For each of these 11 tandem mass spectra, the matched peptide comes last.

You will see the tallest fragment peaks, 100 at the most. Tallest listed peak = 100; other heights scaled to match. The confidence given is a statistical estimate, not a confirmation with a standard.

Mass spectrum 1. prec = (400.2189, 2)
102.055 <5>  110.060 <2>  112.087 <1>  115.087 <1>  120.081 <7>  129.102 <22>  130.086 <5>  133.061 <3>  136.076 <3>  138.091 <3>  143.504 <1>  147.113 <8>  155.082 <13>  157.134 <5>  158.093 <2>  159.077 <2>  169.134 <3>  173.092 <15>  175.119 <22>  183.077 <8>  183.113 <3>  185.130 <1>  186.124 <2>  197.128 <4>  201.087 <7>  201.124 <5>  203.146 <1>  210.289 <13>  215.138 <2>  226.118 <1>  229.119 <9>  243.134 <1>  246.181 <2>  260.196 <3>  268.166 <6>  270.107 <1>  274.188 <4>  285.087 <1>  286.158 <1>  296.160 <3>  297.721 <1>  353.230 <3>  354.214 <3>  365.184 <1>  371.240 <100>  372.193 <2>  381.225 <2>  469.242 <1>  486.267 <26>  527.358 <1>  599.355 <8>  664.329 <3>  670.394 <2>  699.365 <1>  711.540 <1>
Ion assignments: 102.06 -> a1; 112.09 -> imm R-NH3; 157.13 -> int. AI-CO; 158.09 -> y1-NH3; 169.13 -> int. PV-CO; 173.09 -> a2; 175.12 -> y1; 183.08 -> b2-H2O; 185.13 -> int. AI; 197.13 -> int. PV; 201.09 -> b2; 201.12 -> int. ID-CO; 229.12 -> int. ID; 274.19 -> y2; 296.16 -> b3-H2O; 353.23 -> y3-H2O; 354.21 -> y3-NH3; 371.24 -> y3; 469.24 -> y4-NH3; 486.27 -> y4; 599.36 -> y5; 670.39 -> y6
Rank 1: EAIDPVR (near certain)

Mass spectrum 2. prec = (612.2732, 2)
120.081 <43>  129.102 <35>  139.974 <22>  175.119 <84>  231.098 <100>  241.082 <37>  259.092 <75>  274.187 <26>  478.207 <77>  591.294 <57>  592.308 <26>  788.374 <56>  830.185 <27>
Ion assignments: 175.12 -> y1; 231.10 -> a2; 241.08 -> b2-H2O; 259.09 -> b2; 478.21 -> y3; 591.29 -> y4; 788.37 -> y6-CH4SO
Rank 1: EEINM[+15.9949]IC[+71.0371]ER (very likely)

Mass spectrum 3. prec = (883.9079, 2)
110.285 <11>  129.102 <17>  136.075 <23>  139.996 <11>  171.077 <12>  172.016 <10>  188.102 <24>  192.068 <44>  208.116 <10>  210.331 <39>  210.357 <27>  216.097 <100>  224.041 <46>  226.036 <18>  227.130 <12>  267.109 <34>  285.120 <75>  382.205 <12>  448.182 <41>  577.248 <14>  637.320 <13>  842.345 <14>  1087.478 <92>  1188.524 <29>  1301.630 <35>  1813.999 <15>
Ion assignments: 129.10 -> y1-H2O; 136.08 -> imm Y; 188.10 -> a2; 216.10 -> b2; 285.12 -> b3-H2O; 382.21 -> int. PGNL; 448.18 -> b4-H2O; 577.25 -> y5; 1087.48 -> y10; 1188.52 -> y11; 1301.63 -> y12
Rank 1: NTSYITPGNLEDDAEK (very likely)

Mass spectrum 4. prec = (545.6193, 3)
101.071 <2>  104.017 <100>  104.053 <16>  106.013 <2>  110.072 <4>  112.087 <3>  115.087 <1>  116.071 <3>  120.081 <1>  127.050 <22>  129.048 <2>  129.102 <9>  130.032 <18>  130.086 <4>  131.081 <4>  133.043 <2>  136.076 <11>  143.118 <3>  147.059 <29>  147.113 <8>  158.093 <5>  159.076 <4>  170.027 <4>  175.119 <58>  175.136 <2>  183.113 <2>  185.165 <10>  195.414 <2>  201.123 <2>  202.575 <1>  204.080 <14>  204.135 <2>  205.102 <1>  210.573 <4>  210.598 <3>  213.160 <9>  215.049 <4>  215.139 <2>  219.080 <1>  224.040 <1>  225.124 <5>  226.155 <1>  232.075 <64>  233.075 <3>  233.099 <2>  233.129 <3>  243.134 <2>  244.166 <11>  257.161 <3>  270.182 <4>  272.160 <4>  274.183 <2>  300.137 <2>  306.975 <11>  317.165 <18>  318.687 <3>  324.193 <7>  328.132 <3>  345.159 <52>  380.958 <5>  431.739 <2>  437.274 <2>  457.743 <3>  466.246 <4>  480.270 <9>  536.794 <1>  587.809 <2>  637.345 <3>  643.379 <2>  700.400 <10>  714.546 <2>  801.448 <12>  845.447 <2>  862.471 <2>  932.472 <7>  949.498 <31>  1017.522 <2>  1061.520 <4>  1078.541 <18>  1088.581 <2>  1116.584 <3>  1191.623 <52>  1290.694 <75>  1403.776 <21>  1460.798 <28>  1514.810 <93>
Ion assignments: 110.07 -> imm H; 112.09 -> imm R-NH3; 147.06 -> a1; 158.09 -> y1-NH3; 175.12 -> y1; 185.17 -> int. IV-CO; 204.08 -> a2; 213.16 -> int. IV; 215.14 -> int. LE-CO; 225.12 -> int. LE-H2O; 232.08 -> b2; 243.13 -> int. LE; 270.18 -> int. GIV; 317.17 -> a3; 318.69 -> y5++; 345.16 -> b3; 431.74 -> y7++; 466.25 -> y8-H2O++; 480.27 -> y4; 845.45 -> y7-NH3; 862.47 -> y7; 932.47 -> y8-NH3; 949.50 -> y8; 1061.52 -> y9-NH3; 1078.54 -> y9; 1191.62 -> y10; 1290.69 -> y11; 1403.78 -> y12; 1460.80 -> y13
Rank 1: C[+71.0371]GIVLESPERPAHR (very likely)

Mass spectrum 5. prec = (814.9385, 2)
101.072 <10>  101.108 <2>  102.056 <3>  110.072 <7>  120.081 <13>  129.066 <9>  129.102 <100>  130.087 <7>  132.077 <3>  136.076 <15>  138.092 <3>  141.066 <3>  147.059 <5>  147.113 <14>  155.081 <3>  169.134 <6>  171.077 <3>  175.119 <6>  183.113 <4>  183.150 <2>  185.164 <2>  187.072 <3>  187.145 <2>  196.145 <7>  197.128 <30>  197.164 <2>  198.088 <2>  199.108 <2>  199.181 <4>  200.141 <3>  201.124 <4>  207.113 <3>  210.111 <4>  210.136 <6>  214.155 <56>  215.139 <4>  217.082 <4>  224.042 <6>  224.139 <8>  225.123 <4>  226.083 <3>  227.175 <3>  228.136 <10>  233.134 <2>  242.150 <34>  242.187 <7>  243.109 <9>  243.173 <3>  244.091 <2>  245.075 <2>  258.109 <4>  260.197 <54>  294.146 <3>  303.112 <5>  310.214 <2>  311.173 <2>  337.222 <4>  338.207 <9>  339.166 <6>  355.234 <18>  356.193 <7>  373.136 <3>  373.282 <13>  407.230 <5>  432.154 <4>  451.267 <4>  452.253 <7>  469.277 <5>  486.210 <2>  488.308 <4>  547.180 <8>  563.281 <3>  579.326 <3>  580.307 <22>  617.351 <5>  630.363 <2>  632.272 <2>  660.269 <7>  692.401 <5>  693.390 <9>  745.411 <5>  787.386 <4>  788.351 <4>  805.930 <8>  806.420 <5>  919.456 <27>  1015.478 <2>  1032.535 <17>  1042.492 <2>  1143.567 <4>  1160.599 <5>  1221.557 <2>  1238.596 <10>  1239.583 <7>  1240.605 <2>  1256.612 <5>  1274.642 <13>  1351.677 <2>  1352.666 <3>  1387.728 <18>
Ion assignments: 101.07 -> a1; 101.11 -> imm K; 102.06 -> imm E; 199.18 -> int. LL-CO; 200.14 -> int. LN-CO; 214.16 -> a2; 217.08 -> int. ED-CO; 224.14 -> b2-H2O; 225.12 -> b2-NH3; 227.18 -> int. LL; 228.14 -> int. LN; 242.15 -> b2; 242.19 -> y2-H2O; 243.11 -> int. NQ; 243.17 -> y2-NH3; 245.08 -> int. ED; 258.11 -> int. QE; 260.20 -> y2; 303.11 -> int. C[+71.0371]Q; 337.22 -> b3-H2O; 338.21 -> b3-NH3; 355.23 -> b3; 356.19 -> int. LNQ; 373.14 -> int. QED; 373.28 -> y3; 432.15 -> int. C[+71.0371]QE; 451.27 -> b4-H2O; 452.25 -> b4-NH3; 469.28 -> b4; 488.31 -> y4; 547.18 -> int. C[+71.0371]QED; 579.33 -> b5-H2O; 580.31 -> b5-NH3; 617.35 -> y5; 693.39 -> b6-NH3; 745.41 -> y6; 805.93 -> p-H2O++; 806.42 -> p-NH3++; 919.46 -> y7; 1032.54 -> y8; 1143.57 -> y9-NH3; 1160.60 -> y9; 1238.60 -> b10-H2O; 1274.64 -> y10; 1351.68 -> b11-H2O; 1387.73 -> y11
Rank 1: QLLNQLC[+71.0371]QEDIKI (very likely)

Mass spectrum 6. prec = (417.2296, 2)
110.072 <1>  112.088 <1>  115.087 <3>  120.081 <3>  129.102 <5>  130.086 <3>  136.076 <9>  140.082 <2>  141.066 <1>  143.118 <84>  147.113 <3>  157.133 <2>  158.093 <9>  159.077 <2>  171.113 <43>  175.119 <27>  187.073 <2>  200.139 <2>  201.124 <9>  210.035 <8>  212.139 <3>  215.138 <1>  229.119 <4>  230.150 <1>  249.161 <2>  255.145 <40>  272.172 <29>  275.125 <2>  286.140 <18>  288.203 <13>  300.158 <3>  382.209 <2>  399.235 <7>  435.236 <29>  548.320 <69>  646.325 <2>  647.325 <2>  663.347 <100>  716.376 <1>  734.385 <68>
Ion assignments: 112.09 -> imm R-NH3; 136.08 -> imm Y; 143.12 -> a2; 158.09 -> y1-NH3; 159.08 -> int. AD-CO; 171.11 -> b2; 175.12 -> y1; 187.07 -> int. AD; 201.12 -> int. DL-CO; 229.12 -> int. DL; 255.15 -> y2-NH3; 272.17 -> y2; 286.14 -> b3; 300.16 -> int. ADL; 435.24 -> y3; 548.32 -> y4; 646.33 -> y5-NH3; 663.35 -> y5; 716.38 -> y6-H2O; 734.39 -> y6
Rank 1: VADLYPR (near certain)

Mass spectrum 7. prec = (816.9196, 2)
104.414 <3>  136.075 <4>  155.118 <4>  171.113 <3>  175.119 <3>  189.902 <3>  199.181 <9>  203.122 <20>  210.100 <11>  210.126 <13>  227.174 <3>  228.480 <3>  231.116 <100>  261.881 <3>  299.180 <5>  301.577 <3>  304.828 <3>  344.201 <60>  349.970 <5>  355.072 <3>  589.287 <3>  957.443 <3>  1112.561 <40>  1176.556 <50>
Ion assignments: 175.12 -> y1; 199.18 -> int. II-CO; 203.12 -> a2; 227.17 -> int. II; 231.12 -> b2; 344.20 -> b3; 1112.56 -> y10-CH4SO; 1176.56 -> y10
Rank 1: VMIIPTDEEVM(+15.99)IAR (very likely)

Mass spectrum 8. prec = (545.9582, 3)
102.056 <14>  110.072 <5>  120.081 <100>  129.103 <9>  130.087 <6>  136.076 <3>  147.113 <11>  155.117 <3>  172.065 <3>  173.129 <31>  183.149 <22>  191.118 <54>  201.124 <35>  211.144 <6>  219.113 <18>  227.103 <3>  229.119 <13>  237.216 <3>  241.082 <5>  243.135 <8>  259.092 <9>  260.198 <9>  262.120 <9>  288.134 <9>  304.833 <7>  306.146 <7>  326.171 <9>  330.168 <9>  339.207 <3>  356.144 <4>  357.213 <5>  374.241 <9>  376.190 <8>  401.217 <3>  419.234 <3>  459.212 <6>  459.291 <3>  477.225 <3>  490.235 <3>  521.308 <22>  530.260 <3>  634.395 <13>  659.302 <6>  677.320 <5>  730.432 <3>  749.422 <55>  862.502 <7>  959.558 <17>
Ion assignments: 102.06 -> imm E; 120.08 -> imm F; 129.10 -> y1-H2O; 130.09 -> y1-NH3; 147.11 -> y1; 173.13 -> int. SL-CO; 183.15 -> int. PI-CO; 191.12 -> a2; 201.12 -> int. SL; 211.14 -> int. PI; 219.11 -> b2; 227.10 -> int. EP; 229.12 -> int. ID; 241.08 -> int. EE-H2O; 243.14 -> int. LE; 259.09 -> int. EE; 260.20 -> y2; 262.12 -> int. FN; 288.13 -> b3-H2O; 306.15 -> b3; 326.17 -> int. PID; 330.17 -> int. SLE; 356.14 -> int. EEP; 357.21 -> y3-NH3; 374.24 -> y3; 376.19 -> int. DLF; 401.22 -> b4-H2O; 419.23 -> b4; 459.21 -> int. SLEE; 521.31 -> y4; 530.26 -> b5-H2O; 634.40 -> y5; 659.30 -> b6-H2O; 677.32 -> b6; 749.42 -> y6; 862.50 -> y7; 959.56 -> y8
Rank 1: AFSLEEPIDLFNLK (near certain)

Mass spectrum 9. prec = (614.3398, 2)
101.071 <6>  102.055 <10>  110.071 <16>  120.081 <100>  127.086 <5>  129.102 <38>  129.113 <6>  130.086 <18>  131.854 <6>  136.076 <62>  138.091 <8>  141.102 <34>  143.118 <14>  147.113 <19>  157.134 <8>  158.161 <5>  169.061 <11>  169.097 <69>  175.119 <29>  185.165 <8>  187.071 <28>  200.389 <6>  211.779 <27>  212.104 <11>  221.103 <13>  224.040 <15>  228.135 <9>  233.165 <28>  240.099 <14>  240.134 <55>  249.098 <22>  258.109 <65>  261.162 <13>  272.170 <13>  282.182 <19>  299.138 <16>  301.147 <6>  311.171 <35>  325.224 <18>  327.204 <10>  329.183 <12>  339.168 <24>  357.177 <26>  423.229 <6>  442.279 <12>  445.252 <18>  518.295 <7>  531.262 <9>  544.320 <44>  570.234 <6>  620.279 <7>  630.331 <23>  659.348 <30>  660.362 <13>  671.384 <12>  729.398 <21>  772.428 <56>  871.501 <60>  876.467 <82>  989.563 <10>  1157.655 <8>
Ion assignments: 102.06 -> a1; 129.11 -> imm R; 169.06 -> b2-H2O; 175.12 -> y1; 187.07 -> b2; 228.14 -> int. GAV; 240.10 -> b3-H2O; 258.11 -> b3; 327.20 -> int. GAVV; 329.18 -> a4; 339.17 -> b4-H2O; 357.18 -> b4; 445.25 -> y4; 544.32 -> y5; 659.35 -> y6; 772.43 -> y7; 871.50 -> y8
Rank 1: EGAVVIDVGVNR (near certain)

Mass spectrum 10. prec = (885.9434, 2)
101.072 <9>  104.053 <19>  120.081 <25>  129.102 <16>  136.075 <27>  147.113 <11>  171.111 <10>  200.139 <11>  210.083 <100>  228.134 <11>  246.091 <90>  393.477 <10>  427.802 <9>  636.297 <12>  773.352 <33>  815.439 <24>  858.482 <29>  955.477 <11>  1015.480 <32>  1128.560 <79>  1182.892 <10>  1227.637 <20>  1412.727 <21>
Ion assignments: 101.07 -> imm Q; 104.05 -> imm M; 171.11 -> int. IG; 200.14 -> int. NI-CO; 228.13 -> int. NI; 246.09 -> b2; 636.30 -> y6; 773.35 -> y7; 1015.48 -> y9; 1128.56 -> y10; 1227.64 -> y11; 1412.73 -> y13
Rank 1: MNIGQVLELHMGMAAR (very likely)

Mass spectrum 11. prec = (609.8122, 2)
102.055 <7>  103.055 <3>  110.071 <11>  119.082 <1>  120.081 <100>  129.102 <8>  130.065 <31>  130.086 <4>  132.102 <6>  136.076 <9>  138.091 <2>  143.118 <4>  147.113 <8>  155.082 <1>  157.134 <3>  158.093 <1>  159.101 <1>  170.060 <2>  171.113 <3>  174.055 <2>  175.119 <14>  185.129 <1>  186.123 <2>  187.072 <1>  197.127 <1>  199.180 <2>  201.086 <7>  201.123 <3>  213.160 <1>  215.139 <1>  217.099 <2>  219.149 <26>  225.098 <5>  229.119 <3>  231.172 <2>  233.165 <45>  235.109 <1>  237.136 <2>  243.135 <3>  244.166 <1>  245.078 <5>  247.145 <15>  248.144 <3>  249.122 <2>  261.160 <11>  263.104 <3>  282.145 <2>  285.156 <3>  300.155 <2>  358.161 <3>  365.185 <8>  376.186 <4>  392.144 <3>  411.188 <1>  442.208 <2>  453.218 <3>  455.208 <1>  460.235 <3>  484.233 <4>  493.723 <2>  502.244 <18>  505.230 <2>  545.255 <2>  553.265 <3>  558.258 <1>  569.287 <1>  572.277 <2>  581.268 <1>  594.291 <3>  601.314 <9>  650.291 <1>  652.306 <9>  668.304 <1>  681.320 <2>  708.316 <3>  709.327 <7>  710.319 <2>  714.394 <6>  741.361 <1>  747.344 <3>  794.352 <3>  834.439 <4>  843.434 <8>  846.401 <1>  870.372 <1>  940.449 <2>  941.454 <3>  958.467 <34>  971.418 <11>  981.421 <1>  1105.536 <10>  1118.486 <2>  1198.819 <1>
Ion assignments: 102.06 -> imm E; 110.07 -> imm H; 120.08 -> imm F; 129.10 -> y1-H2O; 130.09 -> y1-NH3; 147.11 -> y1; 213.16 -> int. IV; 215.14 -> int. EI-CO; 225.10 -> int. HS; 233.17 -> a2; 235.11 -> int. FD-CO; 237.14 -> int. VH; 243.14 -> int. EI; 245.08 -> int. DE; 261.16 -> b2; 263.10 -> int. FD; 358.16 -> int. DEI; 365.19 -> y3; 376.19 -> b3; 392.14 -> int. FDE; 455.21 -> int. VHSM; 484.23 -> y4-H2O; 502.24 -> y4; 505.23 -> b4; 553.27 -> y9++; 601.31 -> y5; 714.39 -> y6; 843.43 -> y7; 940.45 -> y8-H2O; 958.47 -> y8; 1105.54 -> y9
Rank 1: LFDEIVHSMK (near certain)

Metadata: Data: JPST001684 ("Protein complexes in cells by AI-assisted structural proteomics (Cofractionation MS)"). This one is from Bacillus subtilis subsp. subtilis str. 168. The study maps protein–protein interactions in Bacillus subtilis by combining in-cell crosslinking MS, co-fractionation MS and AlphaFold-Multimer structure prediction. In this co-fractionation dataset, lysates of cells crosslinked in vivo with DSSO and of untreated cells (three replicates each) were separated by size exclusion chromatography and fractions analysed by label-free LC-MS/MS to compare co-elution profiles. Proteolysis was carried out with trypsin. The mass spectrometer used for acquisition was Q Exactive.